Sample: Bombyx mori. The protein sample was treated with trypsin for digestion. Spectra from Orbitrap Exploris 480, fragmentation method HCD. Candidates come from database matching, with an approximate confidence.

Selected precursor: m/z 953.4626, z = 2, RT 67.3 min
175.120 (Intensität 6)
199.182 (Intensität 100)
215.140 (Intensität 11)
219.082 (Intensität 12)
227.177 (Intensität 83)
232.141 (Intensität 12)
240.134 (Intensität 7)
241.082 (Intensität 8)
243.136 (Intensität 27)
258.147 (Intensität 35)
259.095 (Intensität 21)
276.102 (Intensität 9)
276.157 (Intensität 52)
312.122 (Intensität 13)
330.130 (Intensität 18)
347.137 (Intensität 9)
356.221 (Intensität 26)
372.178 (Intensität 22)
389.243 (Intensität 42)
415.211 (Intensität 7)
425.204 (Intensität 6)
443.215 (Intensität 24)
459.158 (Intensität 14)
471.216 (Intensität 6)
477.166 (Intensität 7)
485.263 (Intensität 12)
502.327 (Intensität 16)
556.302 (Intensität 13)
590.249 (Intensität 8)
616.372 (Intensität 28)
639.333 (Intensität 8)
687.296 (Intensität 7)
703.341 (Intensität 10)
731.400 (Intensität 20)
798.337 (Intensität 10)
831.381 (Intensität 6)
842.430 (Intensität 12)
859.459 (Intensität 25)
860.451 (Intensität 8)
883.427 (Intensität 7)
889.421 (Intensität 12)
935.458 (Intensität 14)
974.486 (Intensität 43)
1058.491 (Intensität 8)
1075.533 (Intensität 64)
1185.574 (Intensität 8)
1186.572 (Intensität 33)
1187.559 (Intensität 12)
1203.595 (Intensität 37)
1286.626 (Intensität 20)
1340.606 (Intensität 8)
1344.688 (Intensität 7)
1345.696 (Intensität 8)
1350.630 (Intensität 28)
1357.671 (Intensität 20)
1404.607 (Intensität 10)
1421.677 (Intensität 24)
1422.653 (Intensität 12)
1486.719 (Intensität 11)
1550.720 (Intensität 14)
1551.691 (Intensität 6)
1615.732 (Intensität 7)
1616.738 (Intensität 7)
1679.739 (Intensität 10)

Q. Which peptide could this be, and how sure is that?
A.
* ILEEAM[Oxidation]QTDQDNLIEK, 99%

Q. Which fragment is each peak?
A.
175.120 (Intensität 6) [?]
199.182 (Intensität 100) [a2]
215.140 (Intensität 11) [internal-LE-CO]
219.082 (Intensität 12) [internal-AM[Oxidation]]
227.177 (Intensität 83) [b2]
232.141 (Intensität 12) [?]
240.134 (Intensität 7) [?]
241.082 (Intensität 8) [internal-EE-H2O]
243.136 (Intensität 27) [internal-LE]
258.147 (Intensität 35) [y2-H2O]
259.095 (Intensität 21) [internal-EE]
276.102 (Intensität 9) [internal-M[Oxidation]Q]
276.157 (Intensität 52) [y2]
312.122 (Intensität 13) [internal-EEA-H2O]
330.130 (Intensität 18) [internal-EEA]
347.137 (Intensität 9) [?]
356.221 (Intensität 26) [b3]
372.178 (Intensität 22) [internal-LEE]
389.243 (Intensität 42) [y3]
415.211 (Intensität 7) [?]
425.204 (Intensität 6) [?]
443.215 (Intensität 24) [internal-LEEA]
459.158 (Intensität 14) [?]
471.216 (Intensität 6) [?]
477.166 (Intensität 7) [internal-EEAM[Oxidation]]
485.263 (Intensität 12) [b4]
502.327 (Intensität 16) [y4]
556.302 (Intensität 13) [b5]
590.249 (Intensität 8) [?]
616.372 (Intensität 28) [y5]
639.333 (Intensität 8) [?]
687.296 (Intensität 7) [?]
703.341 (Intensität 10) [b6]
731.400 (Intensität 20) [y6]
798.337 (Intensität 10) [?]
831.381 (Intensität 6) [y14-H2O(2+)]
842.430 (Intensität 12) [y7-NH3]
859.459 (Intensität 25) [y7]
860.451 (Intensität 8) [?]
883.427 (Intensität 7) [?]
889.421 (Intensität 12) [?]
935.458 (Intensität 14) [?]
974.486 (Intensität 43) [y8]
1058.491 (Intensität 8) [?]
1075.533 (Intensität 64) [y9]
1185.574 (Intensität 8) [y10-H2O]
1186.572 (Intensität 33) [y10-NH3]
1187.559 (Intensität 12) [?]
1203.595 (Intensität 37) [y10]
1286.626 (Intensität 20) [y11-CH4SO]
1340.606 (Intensität 8) [b12-CH4SO]
1344.688 (Intensität 7) [?]
1345.696 (Intensität 8) [?]
1350.630 (Intensität 28) [y11]
1357.671 (Intensität 20) [y12-CH4SO]
1404.607 (Intensität 10) [b12]
1421.677 (Intensität 24) [y12]
1422.653 (Intensität 12) [?]
1486.719 (Intensität 11) [y13-CH4SO]
1550.720 (Intensität 14) [y13]
1551.691 (Intensität 6) [?]
1615.732 (Intensität 7) [?]
1616.738 (Intensität 7) [?]
1679.739 (Intensität 10) [?]

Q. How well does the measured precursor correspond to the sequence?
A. The expected m/z is 953.4591, making the error +3.6 ppm.